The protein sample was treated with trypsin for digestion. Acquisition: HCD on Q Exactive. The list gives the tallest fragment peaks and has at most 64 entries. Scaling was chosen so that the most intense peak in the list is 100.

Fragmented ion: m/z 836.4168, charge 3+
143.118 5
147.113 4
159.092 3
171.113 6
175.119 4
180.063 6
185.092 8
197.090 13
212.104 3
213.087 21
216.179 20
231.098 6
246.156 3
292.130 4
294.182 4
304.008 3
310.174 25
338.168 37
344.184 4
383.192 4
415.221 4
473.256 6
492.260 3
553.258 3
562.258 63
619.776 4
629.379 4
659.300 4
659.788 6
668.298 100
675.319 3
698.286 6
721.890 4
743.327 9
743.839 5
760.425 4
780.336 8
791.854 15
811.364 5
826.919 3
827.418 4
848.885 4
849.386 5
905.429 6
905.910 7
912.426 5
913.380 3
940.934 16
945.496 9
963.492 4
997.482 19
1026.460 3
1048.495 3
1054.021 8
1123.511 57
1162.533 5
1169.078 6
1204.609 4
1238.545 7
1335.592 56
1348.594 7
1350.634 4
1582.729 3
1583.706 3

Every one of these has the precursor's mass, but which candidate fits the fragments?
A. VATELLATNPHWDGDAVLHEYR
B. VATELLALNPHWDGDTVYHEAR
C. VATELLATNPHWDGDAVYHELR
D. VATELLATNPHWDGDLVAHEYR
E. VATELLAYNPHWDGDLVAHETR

Chosen: B (VATELLALNPHWDGDTVYHEAR).

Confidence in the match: 99%
Fragment ions:
a2+ 143.118
imm W 159.092
b2+ 171.113
y1+ 175.119
y2+ 246.156
y5++ 338.168
int. TEL 344.184
b4-H2O+ 383.192
int. ATEL 415.221
y5+ 675.319
y12++ 743.327
y13++ 791.854
y14++ 848.885
y14++ 13C 849.386
y15++ 905.429
y16++ 940.934
y17++ 997.482
y18++ 1054.021
y10+ 1162.533
y20++ 1169.078
y21++ 1204.609
y11+ 1348.594
y13+ 1582.729